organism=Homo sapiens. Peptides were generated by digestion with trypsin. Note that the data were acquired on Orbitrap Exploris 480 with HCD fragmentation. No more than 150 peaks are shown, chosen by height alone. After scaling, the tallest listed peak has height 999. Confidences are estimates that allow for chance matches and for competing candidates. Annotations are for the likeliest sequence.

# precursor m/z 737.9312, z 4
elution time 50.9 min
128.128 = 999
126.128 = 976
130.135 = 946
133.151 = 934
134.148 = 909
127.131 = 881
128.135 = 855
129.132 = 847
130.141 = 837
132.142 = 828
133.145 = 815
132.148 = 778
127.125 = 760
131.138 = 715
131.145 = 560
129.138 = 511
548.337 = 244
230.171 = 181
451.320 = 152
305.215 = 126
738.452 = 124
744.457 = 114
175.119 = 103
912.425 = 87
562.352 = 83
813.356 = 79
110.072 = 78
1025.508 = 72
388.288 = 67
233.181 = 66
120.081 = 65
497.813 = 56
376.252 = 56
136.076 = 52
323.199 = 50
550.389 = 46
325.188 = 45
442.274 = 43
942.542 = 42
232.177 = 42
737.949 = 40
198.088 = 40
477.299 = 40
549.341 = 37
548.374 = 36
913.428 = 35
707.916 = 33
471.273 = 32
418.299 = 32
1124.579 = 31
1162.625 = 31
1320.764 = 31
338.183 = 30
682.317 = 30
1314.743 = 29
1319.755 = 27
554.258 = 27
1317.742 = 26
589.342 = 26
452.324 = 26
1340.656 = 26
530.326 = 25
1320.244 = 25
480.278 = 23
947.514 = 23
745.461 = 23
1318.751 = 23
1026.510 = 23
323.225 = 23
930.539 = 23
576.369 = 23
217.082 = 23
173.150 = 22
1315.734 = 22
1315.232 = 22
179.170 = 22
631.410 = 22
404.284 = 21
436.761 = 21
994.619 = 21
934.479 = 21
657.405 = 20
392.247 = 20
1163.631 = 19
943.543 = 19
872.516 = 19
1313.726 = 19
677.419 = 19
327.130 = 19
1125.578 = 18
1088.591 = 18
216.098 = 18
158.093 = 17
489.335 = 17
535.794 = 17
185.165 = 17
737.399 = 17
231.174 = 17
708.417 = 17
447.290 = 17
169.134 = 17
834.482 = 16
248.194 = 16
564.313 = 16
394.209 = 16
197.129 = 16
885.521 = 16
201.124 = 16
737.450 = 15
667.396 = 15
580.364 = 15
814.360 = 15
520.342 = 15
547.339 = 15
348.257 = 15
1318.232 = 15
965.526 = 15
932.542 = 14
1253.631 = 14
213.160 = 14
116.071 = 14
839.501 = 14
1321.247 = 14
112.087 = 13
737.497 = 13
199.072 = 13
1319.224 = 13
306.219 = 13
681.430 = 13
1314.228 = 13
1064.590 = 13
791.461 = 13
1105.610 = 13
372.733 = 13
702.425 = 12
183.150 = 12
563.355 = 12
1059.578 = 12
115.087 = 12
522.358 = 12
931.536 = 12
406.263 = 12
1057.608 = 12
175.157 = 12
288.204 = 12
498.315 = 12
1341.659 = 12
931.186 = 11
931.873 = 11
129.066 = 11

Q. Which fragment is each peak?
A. 120.08 F immonium, 126.13 tag reporter, 127.13 tag reporter, 127.13 tag reporter, 128.13 tag reporter, 128.14 tag reporter, 129.13 tag reporter, 129.14 tag reporter, 130.14 tag reporter, 130.14 tag reporter, 131.14 tag reporter, 131.15 tag reporter, 132.14 tag reporter, 132.15 tag reporter, 133.15 tag reporter, 133.15 tag reporter, 134.15 tag reporter, 136.08 Y immonium, 305.22 whole tag, 306.22 whole tag isotope, 348.26 a1, 376.25 b1, 447.29 b2, 451.32 y1, 452.32 y1 isotope, 497.81 b4^2, 498.32 b4^2 isotope, 550.39 y2, 681.43 y3, 885.52 y5, 942.54 y6, 943.54 y6 isotope, 994.62 b4, 1105.61 y7, 1162.63 y8, 1163.63 y8 isotope

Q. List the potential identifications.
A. [+304.2071]-AAK[+304.2071]DVFNK[+304.2071]GYGFGMVK[+304.2071] - 99%

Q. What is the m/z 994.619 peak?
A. The peak at m/z 994.619 is assigned to b4, which represents the first 4 residues (AAKD), charge 1+.

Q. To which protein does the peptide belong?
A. Non-selective voltage-gated ion channel VDAC3 (VDAC3, Q9Y277), residues 13 to 28.